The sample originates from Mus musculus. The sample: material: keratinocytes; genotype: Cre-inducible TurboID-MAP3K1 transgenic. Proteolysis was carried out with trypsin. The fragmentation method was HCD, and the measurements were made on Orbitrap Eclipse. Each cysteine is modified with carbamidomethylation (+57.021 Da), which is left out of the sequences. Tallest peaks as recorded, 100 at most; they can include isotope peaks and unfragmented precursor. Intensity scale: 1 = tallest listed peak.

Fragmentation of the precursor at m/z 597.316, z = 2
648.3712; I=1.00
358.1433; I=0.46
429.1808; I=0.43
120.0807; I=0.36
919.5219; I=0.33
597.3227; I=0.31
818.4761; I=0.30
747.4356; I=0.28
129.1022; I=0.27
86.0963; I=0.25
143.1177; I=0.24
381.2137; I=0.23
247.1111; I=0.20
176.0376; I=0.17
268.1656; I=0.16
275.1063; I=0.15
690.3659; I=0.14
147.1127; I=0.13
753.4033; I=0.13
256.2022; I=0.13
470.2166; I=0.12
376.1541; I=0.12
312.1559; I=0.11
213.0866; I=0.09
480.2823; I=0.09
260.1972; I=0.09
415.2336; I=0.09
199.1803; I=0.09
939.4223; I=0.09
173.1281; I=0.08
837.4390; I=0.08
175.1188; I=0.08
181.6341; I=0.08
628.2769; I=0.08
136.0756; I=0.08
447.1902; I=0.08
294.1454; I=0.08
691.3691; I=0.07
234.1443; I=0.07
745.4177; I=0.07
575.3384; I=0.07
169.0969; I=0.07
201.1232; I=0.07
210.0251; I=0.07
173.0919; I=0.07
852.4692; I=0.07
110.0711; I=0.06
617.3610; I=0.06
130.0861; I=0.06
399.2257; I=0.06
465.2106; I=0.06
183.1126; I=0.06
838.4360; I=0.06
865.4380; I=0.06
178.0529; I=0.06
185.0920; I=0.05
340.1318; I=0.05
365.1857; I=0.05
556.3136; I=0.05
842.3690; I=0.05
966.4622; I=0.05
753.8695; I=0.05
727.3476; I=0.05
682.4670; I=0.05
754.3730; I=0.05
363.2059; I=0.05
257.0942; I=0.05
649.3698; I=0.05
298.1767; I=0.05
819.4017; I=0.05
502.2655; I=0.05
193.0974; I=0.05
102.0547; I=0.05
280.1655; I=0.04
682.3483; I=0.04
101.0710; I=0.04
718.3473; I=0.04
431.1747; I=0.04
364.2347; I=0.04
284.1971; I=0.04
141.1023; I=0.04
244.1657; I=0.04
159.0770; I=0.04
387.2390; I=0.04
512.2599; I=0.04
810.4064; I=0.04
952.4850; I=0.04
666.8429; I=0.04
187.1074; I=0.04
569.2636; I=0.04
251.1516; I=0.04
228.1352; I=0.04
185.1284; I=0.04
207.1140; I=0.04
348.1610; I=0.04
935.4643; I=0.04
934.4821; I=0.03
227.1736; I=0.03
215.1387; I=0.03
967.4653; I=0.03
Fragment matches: [(147.1127, "y1+ +K"), (234.1443, "y2+ +S"), (381.2137, "y3+ +F"), (480.2823, "y4+ +V"), (648.3712, "y6+ +PA"), (747.4356, "y7+ +V"), (818.4761, "y8+ +A"), (919.5219, "y9+ +T"), (176.0376, "b1+ +(+27.99)-M(+15.99)"), (275.1063, "b2+ +V"), (376.1541, "b3+ +T"), (447.1902, "b4+ +A"), (129.1022, "y1-H2O+"), (130.0861, "y1-NH3+"), (363.2059, "y3-H2O+"), (257.0942, "b2-H2O+"), (312.1559, "b3-CH4SO+"), (358.1433, "b3-H2O+"), (429.1808, "b4-H2O+"), (247.1111, "a2+"), (348.1610, "a3+"), (141.1023, "internal PA-CO"), (169.0969, "internal PA"), (173.0919, "internal TA"), (173.1281, "internal VT-CO"), (183.1126, "internal VT-H2O"), (201.1232, "internal VT"), (268.1656, "internal AVP"), (415.2336, "internal PAVF"), (502.2655, "internal PAVFS"), (120.0807, "F immonium"), (649.3698, "y6+ isotope")]
Likeliest peptide: (+27.99)-M(+15.99)VTAVPAVFSK (prob. 90%)
Modified residues: formylation on the N-terminus and oxidation on M1
Calculated monoisotopic mass: 1192.6162 Da
Intensity explained: 55%
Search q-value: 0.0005
Protein match: Mitogen-activated protein kinase kinase kinase 1 (Map3k1, P53349)
Residues: 822-832
Precursor neutral mass: 1192.617 Da
Residues whose order the peaks leave open: P6-A7